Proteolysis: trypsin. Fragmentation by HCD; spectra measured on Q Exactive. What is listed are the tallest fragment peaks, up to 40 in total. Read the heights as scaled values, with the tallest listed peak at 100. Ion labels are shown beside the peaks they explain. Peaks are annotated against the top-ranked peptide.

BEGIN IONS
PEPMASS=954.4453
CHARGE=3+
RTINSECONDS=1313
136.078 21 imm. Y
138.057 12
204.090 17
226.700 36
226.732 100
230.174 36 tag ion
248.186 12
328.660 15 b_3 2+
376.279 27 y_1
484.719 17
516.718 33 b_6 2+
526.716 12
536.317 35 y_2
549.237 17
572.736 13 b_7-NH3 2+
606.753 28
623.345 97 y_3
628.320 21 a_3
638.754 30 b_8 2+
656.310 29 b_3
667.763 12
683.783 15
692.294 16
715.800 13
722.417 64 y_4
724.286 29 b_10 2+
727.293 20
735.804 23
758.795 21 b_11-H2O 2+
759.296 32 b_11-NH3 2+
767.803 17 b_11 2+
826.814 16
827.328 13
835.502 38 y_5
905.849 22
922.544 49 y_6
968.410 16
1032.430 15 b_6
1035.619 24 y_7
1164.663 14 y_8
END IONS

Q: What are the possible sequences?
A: [+229.1629]-EC[+57.0215]HM[+15.9949]NDEDGNSYELSLVSC[+57.0215]K[+229.1629] (99%)

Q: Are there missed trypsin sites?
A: Missed cleavages: none.

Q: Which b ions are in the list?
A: b3, b6, b8, b10 and b11.